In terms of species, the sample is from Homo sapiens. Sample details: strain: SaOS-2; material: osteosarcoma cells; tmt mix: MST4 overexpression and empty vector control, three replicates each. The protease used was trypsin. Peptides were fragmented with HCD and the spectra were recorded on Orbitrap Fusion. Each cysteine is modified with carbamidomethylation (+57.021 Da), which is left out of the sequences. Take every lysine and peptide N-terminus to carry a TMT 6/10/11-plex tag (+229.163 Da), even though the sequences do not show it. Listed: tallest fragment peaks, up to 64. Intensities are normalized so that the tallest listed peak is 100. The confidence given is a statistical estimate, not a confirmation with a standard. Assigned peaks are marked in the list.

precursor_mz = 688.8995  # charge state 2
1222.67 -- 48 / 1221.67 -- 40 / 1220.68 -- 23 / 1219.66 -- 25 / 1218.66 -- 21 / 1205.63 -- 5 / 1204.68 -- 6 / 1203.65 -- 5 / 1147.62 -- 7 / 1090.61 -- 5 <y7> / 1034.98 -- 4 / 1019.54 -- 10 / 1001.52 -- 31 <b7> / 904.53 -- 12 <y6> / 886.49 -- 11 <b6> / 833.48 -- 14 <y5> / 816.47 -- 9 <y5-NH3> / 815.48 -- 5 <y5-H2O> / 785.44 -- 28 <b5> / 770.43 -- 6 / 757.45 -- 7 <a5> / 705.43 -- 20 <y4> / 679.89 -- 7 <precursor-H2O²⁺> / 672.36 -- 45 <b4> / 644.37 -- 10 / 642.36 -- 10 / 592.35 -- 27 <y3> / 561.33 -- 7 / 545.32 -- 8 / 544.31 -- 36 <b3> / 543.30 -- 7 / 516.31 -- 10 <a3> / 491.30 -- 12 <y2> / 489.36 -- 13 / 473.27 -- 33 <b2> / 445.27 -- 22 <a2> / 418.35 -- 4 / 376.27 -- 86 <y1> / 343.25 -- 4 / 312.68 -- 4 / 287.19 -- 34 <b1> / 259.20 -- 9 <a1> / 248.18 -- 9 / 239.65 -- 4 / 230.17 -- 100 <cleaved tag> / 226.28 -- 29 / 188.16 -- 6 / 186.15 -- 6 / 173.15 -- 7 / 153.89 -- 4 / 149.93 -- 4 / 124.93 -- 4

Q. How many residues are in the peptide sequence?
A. Residue count: 8.

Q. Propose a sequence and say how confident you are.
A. GWAQLTDK, 0.99